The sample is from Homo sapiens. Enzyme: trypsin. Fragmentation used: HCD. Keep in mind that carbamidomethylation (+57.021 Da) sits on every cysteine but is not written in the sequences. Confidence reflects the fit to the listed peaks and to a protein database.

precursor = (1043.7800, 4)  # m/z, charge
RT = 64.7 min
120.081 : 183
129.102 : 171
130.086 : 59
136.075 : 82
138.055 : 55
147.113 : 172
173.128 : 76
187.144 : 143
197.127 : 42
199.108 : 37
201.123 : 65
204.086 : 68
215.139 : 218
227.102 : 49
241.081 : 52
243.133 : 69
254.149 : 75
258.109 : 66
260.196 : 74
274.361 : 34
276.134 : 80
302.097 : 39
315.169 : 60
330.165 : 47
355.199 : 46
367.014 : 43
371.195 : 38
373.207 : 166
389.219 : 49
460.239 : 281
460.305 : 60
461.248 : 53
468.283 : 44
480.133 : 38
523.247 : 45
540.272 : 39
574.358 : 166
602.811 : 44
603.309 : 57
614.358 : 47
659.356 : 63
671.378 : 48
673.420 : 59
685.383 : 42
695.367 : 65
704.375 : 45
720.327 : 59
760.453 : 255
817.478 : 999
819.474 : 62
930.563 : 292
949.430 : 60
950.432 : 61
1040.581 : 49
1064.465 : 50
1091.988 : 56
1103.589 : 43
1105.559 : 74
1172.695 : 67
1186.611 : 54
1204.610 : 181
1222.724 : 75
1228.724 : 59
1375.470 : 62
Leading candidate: TLASLQAEYQVLASLELQDGEDEGYFQELLGSVNSLLK isolated at M+1 - 0.90
Molecular formula: C185H292N44O65
Calculated mass: 4170.0896 Da
Share of listed intensity explained: 68%
Backbone bonds with an ion: 16 of 37
Observed mass: 4171.091 Da (M+1 peak)
Peak labels:
817.478 → y8
930.563 → y9
760.453 → y7
215.139 → b2
120.081 → imm. F
1204.610 → b11
147.113 → y1
129.102 → y1-H2O
373.207 → b4
574.358 → y5
187.144 → y3++
136.075 → imm. Y
276.134 → internal FQ
173.128 → internal SL-CO
1105.559 → b10
260.196 → y2
243.133 → internal LE
1172.695 → y11
258.109 → internal QE
201.123 → internal SL
460.305 → y4
130.086 → y1-NH3
673.420 → y6
1186.611 → b11-H2O
614.358 → b6
330.165 → internal SLE
355.199 → b4-H2O
468.283 → b5-H2O
685.383 → b7
197.127 → b2-H2O
302.097 → internal DGE
371.195 → internal ELQ